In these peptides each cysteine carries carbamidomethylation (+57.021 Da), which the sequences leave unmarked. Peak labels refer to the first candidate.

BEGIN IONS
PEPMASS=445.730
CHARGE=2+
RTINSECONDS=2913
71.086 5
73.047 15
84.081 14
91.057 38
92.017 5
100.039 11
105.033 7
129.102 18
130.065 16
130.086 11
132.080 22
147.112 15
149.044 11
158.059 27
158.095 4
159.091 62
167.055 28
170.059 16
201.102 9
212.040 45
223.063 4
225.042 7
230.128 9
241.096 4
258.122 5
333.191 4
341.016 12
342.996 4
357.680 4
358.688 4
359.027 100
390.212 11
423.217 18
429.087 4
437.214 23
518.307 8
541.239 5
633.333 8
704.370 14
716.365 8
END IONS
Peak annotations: 159.091 -> W immonium, 437.214 -> precursor-NH3^2, 129.102 -> y1-H2O, 147.112 -> y1, 84.081 -> K-NH3 immonium, 704.370 -> y6, 390.212 -> y3, 130.086 -> y1-NH3, 230.128 -> a2, 518.307 -> y4, 633.333 -> y5, 541.239 -> b5-NH3, 258.122 -> b2, 333.191 -> y2
Likeliest peptide: WADKGWK
Certainty: confident
Mods: none
Chemical formula: C43H59N11O10

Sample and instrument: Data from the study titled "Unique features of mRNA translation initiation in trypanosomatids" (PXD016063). The study's record names Leishmania tarentolae and Trypanosoma cruzi strain CL Brener. The study determines the cryo-EM structure of the 43S pre-initiation complex from Trypanosoma cruzi and compares features with mammals. Mass spectrometry identified the protein composition of purified initiation complexes, including a kinetoplastid-specific DDX60-like helicase. The sample was digested using trypsin. Mass spectrometer used: Q Exactive.